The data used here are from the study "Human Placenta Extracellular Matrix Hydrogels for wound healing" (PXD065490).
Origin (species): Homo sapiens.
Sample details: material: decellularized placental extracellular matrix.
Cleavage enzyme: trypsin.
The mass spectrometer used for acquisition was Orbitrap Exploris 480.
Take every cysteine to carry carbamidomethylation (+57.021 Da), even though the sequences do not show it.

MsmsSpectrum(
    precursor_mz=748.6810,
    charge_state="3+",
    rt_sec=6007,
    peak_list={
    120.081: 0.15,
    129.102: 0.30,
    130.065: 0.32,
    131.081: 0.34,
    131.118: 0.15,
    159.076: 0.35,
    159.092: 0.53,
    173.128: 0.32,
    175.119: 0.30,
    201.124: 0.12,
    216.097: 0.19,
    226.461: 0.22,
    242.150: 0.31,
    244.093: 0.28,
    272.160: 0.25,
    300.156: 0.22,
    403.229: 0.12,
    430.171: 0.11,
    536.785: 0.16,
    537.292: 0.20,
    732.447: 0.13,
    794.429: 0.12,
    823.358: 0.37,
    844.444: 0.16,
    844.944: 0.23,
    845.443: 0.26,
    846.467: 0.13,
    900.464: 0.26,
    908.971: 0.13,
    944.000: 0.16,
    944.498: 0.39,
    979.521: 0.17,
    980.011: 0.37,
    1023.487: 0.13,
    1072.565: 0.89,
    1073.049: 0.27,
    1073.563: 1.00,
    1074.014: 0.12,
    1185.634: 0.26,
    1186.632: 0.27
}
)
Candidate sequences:
#1 ADLVFMVDGSWSIGDENFNK - 0.60
Measured neutral mass: 2243.021 Da
Explained peaks: 120.08 Imm-F, 129.10 y1-H2O, 131.08 y2(2+), 159.08 a2, 159.09 Imm-W, 272.16 a3, 300.16 b3, 823.36 y7, 1023.49 y9